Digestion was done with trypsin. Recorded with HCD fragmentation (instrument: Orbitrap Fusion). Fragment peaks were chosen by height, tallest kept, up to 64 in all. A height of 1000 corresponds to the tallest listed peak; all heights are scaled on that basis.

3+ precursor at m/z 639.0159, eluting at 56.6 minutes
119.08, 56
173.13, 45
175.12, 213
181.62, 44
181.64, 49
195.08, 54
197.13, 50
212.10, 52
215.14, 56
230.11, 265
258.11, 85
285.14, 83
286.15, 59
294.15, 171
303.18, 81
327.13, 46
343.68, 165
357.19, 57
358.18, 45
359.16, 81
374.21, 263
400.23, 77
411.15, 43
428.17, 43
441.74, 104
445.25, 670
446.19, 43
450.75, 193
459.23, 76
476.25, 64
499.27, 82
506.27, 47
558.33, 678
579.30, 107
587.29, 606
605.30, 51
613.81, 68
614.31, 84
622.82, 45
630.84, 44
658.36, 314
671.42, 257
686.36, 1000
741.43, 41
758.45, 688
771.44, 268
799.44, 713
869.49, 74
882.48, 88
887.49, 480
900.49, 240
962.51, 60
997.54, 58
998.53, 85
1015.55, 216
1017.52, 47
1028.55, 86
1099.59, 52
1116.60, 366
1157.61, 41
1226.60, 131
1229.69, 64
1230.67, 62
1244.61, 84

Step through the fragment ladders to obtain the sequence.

For the precursor at m/z 639.0159 in charge state 3+, the neutral mass is 1914.026 Da.

y-ion ladder, read starting at the C-terminus, from H2O plus a proton (19.018):
y1 175.12: +156.10 = R
y2 303.18: +128.06 = Q
y3 374.21: +71.03 = A
y4 445.25: +71.04 = A
y5 558.33: +113.08 = L/I
y6 671.42: +113.09 = L/I
y7 758.45: +87.03 = S
y8 887.49: +129.04 = E
y9 1015.55: +128.06 = Q
y10 1116.60: +101.05 = T
y11 1229.69: +113.09 = L/I
How far from the last y ion to MH+? 685.34 = a stretch that the mass alone does not identify

b-ion series, N-terminus onward, starting at 1.007 (a proton):
b ion 358.18: +357.17 = a stretch that the mass alone does not identify
b ion 459.23: +101.05 = T
b ion 587.29: +128.06 = Q
b ion 686.36: +99.07 = V
b ion 799.44: +113.08 = L/I
b ion 900.49: +101.05 = T
b ion 1028.55: +128.06 = Q
b ion 1244.61: +216.06 = a gap consistent with D + T, or E + S

So far the sequence reads (357.17 Da)TQVLTQESLLAAQR, with masses in place of the unread parts. L is written for L/I.

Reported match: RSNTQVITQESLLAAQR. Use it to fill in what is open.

Gap 357.17 -> RSN (357.176)
Its calculated mass is 1914.028 Da, and the precursor gives 1914.026.

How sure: very high
Ion assignments:
175.12: y1
303.18: y2
374.21: y3
445.25: y4
558.33: y5
671.42: y6
758.45: y7
887.49: y8
1015.55: y9
1116.60: y10
1229.69: y11
358.18: b3
459.23: b4
587.29: b5
294.15: b5²⁺
686.36: b6
343.68: b6²⁺
799.44: b7
400.23: b7²⁺
900.49: b8
450.75: b8²⁺
1028.55: b9
579.30: b10²⁺
1244.61: b11
622.82: b11²⁺
286.15: y2-NH3
357.19: y3-NH3
869.49: y8-H2O
997.54: y9-H2O
998.53: y9-NH3
499.27: y9-H2O²⁺
285.14: b5-H2O²⁺
882.48: b8-H2O
441.74: b8-H2O²⁺
1226.60: b11-H2O
613.81: b11-H2O²⁺
658.36: a6
771.44: a7
197.13: internal IT-H2O
212.10: internal TQ-H2O
215.14: internal IT
230.11: internal TQ
258.11: internal QE
359.16: internal TQE
614.31: b11-H2O²⁺ 13C